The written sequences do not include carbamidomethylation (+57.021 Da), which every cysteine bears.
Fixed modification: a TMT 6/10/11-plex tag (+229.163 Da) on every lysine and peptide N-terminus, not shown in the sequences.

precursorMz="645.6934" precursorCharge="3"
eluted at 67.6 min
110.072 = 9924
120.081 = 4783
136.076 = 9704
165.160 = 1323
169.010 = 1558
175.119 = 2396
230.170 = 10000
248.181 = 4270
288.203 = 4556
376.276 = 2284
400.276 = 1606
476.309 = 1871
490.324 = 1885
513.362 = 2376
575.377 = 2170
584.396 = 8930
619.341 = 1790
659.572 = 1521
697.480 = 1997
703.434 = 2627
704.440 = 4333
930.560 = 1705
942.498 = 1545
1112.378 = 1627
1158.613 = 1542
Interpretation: VALALYNNEVTTEIR
How sure: 99%
Modified residues: only the fixed ones
Theoretical neutral mass: 1934.0676 Da
Bonds covered: 7 of 14
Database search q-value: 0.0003
Species: Danio rerio
Peak identities: cleaved tag 230.170, Y immonium 136.076, b4 584.396, y2 288.203, y1 175.119, b3 513.362, b5 697.480, y5 619.341, b2 400.276

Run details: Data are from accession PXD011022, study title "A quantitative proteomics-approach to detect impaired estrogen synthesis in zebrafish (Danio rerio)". The analysed material came from Danio rerio. Experimental condition: material: liver; time: 21 days exposure. Protease used: trypsin. Tandem mass spectra were obtained on Q Exactive.